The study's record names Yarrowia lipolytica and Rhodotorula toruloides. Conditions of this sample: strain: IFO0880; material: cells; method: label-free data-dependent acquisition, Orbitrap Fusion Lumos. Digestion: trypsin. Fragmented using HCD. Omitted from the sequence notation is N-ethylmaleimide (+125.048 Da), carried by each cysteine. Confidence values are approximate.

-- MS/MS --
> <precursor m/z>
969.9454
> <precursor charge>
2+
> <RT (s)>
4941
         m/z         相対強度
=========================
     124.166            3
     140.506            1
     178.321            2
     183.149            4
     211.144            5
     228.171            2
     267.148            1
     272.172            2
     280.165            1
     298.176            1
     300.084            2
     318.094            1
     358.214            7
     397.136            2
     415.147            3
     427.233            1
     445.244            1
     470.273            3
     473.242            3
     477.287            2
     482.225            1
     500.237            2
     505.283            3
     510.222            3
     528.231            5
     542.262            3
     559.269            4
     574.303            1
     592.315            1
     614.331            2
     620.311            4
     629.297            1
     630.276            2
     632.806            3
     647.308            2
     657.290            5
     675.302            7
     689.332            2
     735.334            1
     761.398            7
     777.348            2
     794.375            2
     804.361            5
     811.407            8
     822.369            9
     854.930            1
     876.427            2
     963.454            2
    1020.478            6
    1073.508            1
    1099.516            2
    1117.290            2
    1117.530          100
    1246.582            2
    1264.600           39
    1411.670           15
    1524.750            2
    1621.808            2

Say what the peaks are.
183.149 PL-CO internal, 211.144 PL internal, 272.172 y2, 280.165 SPL-H2O internal, 298.176 SPL internal, 300.084 b3-H2O, 318.094 b3, 358.214 PLF internal, 397.136 b4-H2O, 415.147 b4, 445.244 SPLF internal, 470.273 y4, 500.237 a5, 505.283 PLFF internal, 510.222 b5-H2O, 528.231 b5, 559.269 y11(2+), 614.331 y6, 632.806 y12(2+), 647.308 a6, 657.290 b6-H2O, 675.302 b6, 761.398 y7, 794.375 a7, 804.361 b7-H2O, 811.407 y15(2+), 822.369 b7, 854.930 y16(2+), 876.427 y8, 963.454 y9, 1020.478 y10, 1099.516 y11-H2O, 1117.530 y11, 1246.582 y12-H2O, 1264.600 y12, 1411.670 y13, 1524.750 y14, 1621.808 y15

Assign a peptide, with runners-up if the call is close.
DDSPLFFPGSDFGSPTPR
Match probability: 0.99

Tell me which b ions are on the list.
b3, b4, b5, b6 and b7.